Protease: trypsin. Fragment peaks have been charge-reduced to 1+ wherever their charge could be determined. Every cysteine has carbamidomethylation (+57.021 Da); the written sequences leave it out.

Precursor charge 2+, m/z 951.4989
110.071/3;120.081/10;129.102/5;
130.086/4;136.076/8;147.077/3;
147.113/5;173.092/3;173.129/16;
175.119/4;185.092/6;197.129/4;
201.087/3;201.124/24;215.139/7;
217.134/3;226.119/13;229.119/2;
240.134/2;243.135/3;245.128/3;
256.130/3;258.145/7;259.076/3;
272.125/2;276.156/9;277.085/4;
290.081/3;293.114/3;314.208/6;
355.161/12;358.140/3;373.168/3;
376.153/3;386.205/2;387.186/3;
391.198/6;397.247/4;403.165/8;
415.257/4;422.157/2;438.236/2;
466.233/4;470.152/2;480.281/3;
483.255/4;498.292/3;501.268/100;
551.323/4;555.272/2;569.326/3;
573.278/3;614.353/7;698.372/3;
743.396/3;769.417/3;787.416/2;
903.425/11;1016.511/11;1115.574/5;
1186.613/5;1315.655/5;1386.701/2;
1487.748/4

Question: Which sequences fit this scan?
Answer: SLLTTAEAVICEIPQEK
Assignment confidence: 99%

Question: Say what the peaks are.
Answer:
129.10	y1-H2O
130.09	y1-NH3
147.11	y1
173.09	internal TA
173.13	a2
197.13	internal LT-H2O
201.09	internal AE
201.12	b2
215.14	internal LT
226.12	internal PQ
243.14	internal EI
258.15	y2-H2O
272.13	internal AEA
276.16	y2
290.08	internal CE
314.21	b3
355.16	internal PQE
386.21	y3-H2O
387.19	y3-NH3
397.25	b4-H2O
403.17	internal ICE
415.26	b4
483.26	y4-H2O
498.29	b5-H2O
501.27	y4
569.33	b6-H2O
614.35	y5
698.37	b7-H2O
743.40	y6
769.42	b8-H2O
787.42	b8
903.43	y7
1016.51	y8
1115.57	y9
1186.61	y10
1315.66	y11
1386.70	y12
1487.75	y13

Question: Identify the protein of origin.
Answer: Heat shock protein 60 (Hsp60, A0A2H1WYZ7, Spodoptera frugiperda), residues 535 to 551; number of other genes with the same peptide: 1.

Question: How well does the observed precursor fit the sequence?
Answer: The calculated m/z is 951.4981, so the error is +0.9 ppm.

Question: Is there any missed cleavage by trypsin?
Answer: No.